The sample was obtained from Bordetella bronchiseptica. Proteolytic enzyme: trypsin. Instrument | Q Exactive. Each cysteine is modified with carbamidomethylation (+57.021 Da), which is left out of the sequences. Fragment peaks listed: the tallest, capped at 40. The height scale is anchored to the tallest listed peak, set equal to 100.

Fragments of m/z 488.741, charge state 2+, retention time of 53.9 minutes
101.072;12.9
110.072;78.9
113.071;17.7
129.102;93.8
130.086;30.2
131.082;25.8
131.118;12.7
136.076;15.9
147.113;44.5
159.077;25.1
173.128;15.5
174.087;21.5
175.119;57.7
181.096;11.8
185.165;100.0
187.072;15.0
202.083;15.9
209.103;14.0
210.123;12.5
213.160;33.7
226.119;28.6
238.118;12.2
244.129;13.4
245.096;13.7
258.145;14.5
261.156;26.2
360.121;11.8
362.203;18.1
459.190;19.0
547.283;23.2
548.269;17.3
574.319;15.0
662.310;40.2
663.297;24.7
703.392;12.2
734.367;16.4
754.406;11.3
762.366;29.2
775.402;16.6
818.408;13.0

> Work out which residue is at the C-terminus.
R, that is, arginine.

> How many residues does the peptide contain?
Peptide length = 9 residues.

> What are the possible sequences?
- NSLDAVSDR | good, 85%
- GTPM(ox)DVVNK | speculative, 10%
Another sequence also explains some of the peaks.

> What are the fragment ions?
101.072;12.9 none
110.072;78.9 none
113.071;17.7 none
129.102;93.8 none
130.086;30.2 none
131.082;25.8 none
131.118;12.7 none
136.076;15.9 none
147.113;44.5 none
159.077;25.1 none
173.128;15.5 none
174.087;21.5 a2
175.119;57.7 y1
181.096;11.8 none
185.165;100.0 none
187.072;15.0 none
202.083;15.9 b2
209.103;14.0 none
210.123;12.5 none
213.160;33.7 none
226.119;28.6 none
238.118;12.2 none
244.129;13.4 none
245.096;13.7 none
258.145;14.5 none
261.156;26.2 none
360.121;11.8 none
362.203;18.1 none
459.190;19.0 none
547.283;23.2 y5
548.269;17.3 none
574.319;15.0 none
662.310;40.2 y6
663.297;24.7 none
703.392;12.2 none
734.367;16.4 none
754.406;11.3 none
762.366;29.2 none
775.402;16.6 y7
818.408;13.0 none
Probable second peptide in the scan: LVVDADSQK, charge 2, m/z 487.76; its peaks: y1 = 147.113, b2 = 213.160, y3 = 362.203, y5 = 548.269, y6 = 663.297, y7 = 762.366